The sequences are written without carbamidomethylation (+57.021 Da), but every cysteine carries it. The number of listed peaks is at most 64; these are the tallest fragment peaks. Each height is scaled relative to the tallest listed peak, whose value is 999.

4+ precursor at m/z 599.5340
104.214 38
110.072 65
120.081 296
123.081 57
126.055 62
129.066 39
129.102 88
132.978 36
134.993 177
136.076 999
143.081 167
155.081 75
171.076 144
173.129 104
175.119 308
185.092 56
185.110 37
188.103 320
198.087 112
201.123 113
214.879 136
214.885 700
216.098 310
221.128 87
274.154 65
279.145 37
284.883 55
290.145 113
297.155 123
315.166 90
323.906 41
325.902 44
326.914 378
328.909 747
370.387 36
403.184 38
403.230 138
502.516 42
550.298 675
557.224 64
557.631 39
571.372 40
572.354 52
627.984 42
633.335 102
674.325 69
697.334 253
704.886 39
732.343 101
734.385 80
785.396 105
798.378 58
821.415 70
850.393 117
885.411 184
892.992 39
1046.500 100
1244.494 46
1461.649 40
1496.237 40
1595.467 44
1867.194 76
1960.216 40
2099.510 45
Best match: NTVTEVGHHAPGFYSTM[Oxidation]FLDR
P(correct): 0.99
Elemental formula: C106H155N29O33S; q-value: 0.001; Protein match: Sll0529 protein (sll0529, Q55517); Location: 95-115; Organism: Synechocystis sp.; Measured neutral mass: 2394.107 Da
Annotation:
| m/z | ion |
|---|---|
| 175.119 | y1 |
| 290.145 | y2 |
| 403.230 | y3 |
| 550.298 | y4 |
| 697.334 | y5 |
| 798.378 | y6 |
| 885.411 | y7 |
| 216.098 | b2 |
| 315.166 | b3 |
| 1046.500 | b10 |
| 674.325 | b13^2+ |
| 633.335 | y5-64 |
| 734.385 | y6-64 |
| 821.415 | y7-64 |
| 198.087 | b2-18 |
| 297.155 | b3-18 |
| 188.103 | a2 |
| 155.081 | int PG |
| 173.129 | int TV-28 |
| 201.123 | int TV |
| 403.184 | int GHHA |
| 110.072 | Imm-H |
| 120.081 | Imm-F |
| 136.076 | Imm-Y |

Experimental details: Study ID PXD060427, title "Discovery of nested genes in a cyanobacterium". Origin (species): Synechocystis sp. PCC 6803. The sample: strain: PCC 6803; material: cells; genotype: wild type with plasmid pVZ322S expressing Slr1079-3xFLAG; treatment: bait: Slr1079-3xFLAG; time: 24 h after rhamnose induction; medium: CD medium (high-density cultivation); extract: anti-FLAG co-immunoprecipitation eluate. The protease here was trypsin. Instrument | Q Exactive HF. Multiply charged fragments may be listed at their singly charged m/z, since the data were charge-deconvoluted.